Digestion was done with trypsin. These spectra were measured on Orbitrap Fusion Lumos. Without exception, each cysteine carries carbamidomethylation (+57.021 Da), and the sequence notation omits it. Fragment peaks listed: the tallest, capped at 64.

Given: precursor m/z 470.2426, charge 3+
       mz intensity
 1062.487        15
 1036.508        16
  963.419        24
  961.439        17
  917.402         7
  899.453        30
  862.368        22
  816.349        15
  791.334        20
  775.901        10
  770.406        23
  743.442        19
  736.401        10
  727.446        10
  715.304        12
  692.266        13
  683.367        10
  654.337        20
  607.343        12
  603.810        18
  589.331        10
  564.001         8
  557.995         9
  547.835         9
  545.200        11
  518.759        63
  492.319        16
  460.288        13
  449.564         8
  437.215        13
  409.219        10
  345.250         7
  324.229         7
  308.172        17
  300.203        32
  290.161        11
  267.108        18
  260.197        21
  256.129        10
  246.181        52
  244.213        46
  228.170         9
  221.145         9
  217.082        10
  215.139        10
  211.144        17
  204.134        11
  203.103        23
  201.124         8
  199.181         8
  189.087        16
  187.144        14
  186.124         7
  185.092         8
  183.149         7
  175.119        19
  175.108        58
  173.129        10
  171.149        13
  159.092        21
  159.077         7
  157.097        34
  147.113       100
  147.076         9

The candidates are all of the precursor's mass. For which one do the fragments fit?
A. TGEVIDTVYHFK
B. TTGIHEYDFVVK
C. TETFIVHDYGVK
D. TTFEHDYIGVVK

Select B (TTGIHEYDFVVK).

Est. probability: 0.99
Fragment matches: 147.11 -> y1, 246.18 -> y2, 345.25 -> y3, 173.13 -> y3++, 492.32 -> y4, 607.34 -> y5, 770.41 -> y6, 899.45 -> y7, 1036.51 -> y8, 518.76 -> y8++, 603.81 -> y10++, 654.34 -> y11++, 203.10 -> b2, 917.40 -> b8, 228.17 -> y2-H2O, 589.33 -> y5-H2O, 185.09 -> b2-H2O, 175.11 -> a2, 159.08 -> internal TG, 267.11 -> internal HE, 308.17 -> internal GIH, 409.22 -> internal TGIH, 437.22 -> internal GIHE, 545.20 -> internal HEYD